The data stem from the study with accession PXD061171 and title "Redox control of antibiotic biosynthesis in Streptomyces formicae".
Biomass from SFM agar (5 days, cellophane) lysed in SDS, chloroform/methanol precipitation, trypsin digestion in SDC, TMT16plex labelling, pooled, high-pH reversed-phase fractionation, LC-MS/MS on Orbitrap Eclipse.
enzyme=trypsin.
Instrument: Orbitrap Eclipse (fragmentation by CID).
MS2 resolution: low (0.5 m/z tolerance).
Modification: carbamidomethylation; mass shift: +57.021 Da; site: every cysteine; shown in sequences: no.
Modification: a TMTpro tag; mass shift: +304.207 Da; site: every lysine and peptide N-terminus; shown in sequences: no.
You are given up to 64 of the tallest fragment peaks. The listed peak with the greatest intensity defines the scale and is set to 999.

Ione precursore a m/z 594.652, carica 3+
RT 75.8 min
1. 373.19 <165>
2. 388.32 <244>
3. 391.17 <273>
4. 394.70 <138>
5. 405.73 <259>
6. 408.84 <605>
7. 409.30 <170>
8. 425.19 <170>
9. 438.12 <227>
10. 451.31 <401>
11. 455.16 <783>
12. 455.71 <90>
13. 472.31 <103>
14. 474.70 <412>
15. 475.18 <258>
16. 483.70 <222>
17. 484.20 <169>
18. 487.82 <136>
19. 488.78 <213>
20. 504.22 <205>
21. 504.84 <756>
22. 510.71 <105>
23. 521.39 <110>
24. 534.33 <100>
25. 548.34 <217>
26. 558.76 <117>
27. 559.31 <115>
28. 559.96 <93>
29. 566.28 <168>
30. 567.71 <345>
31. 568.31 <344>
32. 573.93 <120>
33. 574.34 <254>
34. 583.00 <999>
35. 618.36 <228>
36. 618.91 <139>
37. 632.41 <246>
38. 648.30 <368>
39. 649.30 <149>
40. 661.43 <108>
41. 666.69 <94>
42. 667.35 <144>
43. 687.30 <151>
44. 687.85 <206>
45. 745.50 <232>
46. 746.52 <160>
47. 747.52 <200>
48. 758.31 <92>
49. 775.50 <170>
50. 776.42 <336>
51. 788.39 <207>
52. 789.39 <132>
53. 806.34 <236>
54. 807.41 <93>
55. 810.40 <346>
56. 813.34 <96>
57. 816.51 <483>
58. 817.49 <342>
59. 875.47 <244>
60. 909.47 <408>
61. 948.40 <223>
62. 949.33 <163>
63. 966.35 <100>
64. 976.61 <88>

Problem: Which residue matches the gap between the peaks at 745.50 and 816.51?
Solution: Taking the difference yields 71.01, in agreement with alanine (A), residue mass 71.04.

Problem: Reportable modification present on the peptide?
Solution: No.

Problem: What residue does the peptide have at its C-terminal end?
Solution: Arginine, R.

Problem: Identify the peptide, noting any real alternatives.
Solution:
* VLDLACGTGSITDR: 99%

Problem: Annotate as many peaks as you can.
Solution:
- y(3)-H2O or b(4)++, 373.19
- y(3), 391.17
- y(9)++, 483.70
- y(4), 504.22
- b(8)++, 567.71
- b(3), 632.41
- y(6), 648.30
- y(6) M+1, 649.30
- b(4), 745.50
- y(8), 806.34
- y(8) M+1, 807.41
- b(5), 816.51
- y(9), 966.35
- b(6), 976.61